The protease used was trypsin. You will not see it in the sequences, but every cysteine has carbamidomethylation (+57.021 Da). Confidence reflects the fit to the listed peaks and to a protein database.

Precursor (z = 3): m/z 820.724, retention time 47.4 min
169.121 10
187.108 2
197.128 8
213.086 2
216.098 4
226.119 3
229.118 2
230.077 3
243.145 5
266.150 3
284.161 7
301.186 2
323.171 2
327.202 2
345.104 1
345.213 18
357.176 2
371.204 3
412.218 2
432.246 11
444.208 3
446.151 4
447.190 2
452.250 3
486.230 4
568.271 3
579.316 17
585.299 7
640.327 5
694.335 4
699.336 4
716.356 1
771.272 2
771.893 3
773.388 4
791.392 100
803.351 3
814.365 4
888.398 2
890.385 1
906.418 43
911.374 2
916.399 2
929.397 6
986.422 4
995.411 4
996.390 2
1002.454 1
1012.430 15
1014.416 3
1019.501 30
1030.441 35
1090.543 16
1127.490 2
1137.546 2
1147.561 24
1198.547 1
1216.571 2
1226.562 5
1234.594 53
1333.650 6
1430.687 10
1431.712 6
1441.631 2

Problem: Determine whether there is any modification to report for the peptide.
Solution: None to report.

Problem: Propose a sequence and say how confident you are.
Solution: {"NKQDVNDDTPVSGAIDPDFSPTK": "99%"}

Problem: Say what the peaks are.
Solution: 187.108: internal VS | 197.128: internal PV | 213.086: internal DP | 216.098: internal SGA | 226.119: b2-NH3 | 229.118: internal ID | 230.077: internal ND | 243.145: b2 | 266.150: internal PVS-H2O | 284.161: internal PVS | 327.202: y3-H2O | 345.104: internal NDD | 345.213: y3 | 357.176: internal GAID | 371.204: b3 | 412.218: internal PVSGA | 432.246: y4 | 446.151: internal NDDT | 447.190: internal PDFS | 486.230: b4 | 568.271: b5-NH3 | 579.316: y5 | 585.299: b5 | 694.335: y6 | 699.336: b6 | 773.388: y7-H2O | 791.392: y7 | 814.365: b7 | 888.398: y8-H2O | 906.418: y8 | 911.374: b8-H2O | 929.397: b8 | 1012.430: b9-H2O | 1019.501: y9 | 1030.441: b9 | 1090.543: y10 | 1127.490: b10 | 1147.561: y11 | 1216.571: y12-H2O | 1226.562: b11 | 1234.594: y12 | 1333.650: y13 | 1441.631: b14

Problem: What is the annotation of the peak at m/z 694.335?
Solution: m/z 694.335: y6, the last 6 residues (DFSPTK), charge 1+.

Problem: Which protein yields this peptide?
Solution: Uncharacterized protein (SMACR_08563, A0A8S8ZUH2), residues 2250 to 2272.

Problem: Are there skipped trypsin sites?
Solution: Uncut after K2; total 1.